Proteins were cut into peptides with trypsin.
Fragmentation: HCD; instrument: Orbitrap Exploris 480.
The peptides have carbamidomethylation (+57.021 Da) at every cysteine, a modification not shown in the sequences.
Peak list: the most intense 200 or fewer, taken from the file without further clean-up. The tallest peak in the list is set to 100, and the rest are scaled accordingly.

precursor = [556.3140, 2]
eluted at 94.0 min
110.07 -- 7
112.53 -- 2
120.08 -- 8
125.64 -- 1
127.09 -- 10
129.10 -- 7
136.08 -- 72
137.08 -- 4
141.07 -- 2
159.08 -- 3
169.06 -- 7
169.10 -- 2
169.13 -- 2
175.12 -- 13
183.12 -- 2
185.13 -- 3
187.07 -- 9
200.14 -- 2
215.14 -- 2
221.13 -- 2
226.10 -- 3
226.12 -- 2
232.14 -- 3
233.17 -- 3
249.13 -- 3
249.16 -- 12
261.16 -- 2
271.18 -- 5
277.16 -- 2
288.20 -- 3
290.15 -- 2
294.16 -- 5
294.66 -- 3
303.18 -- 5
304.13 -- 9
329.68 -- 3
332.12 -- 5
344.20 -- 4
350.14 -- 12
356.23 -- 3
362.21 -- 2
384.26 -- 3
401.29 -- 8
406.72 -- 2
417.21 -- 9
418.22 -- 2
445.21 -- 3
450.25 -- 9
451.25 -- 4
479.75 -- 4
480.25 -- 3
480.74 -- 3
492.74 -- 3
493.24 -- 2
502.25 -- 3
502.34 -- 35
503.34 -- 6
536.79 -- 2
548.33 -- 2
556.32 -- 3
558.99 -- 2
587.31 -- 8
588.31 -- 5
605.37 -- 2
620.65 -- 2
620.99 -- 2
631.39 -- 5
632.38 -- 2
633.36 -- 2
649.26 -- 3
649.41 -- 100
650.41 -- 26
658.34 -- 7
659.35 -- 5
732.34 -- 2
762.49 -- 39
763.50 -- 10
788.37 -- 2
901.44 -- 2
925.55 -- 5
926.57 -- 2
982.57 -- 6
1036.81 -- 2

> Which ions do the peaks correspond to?
175.12  y1 +R
288.20  y2 +L
401.29  y3 +L
502.34  y4 +T
649.41  y5 +F
762.49  y6 +I
925.55  y7 +Y
982.57  y8 +G
187.07  b2 +EG
350.14  b3 +Y
271.18  y2-NH3
384.26  y3-NH3
631.39  y5-H2O
632.38  y5-NH3
169.06  b2-H2O
332.12  b3-H2O
445.21  b4-H2O
159.08  a2
215.14  internal TL
233.17  internal IF-CO
249.16  internal YI-CO
261.16  internal IF
277.16  internal YI
344.20  internal IFT-H2O
362.21  internal IFT
120.08  imm(F)
136.08  imm(Y)
137.08  imm(Y) iso1
503.34  y4 iso1
650.41  y5 iso1
763.50  y6 iso1

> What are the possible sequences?
EGYIFTLLR
Match probability: 0.99
Competing matches: none

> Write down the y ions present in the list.
y1, y2, y3, y4, y5, y6, y7 and y8.

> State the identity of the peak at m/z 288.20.
The peak at m/z 288.20 is y2: the last 2 residues (LR), charge 1+.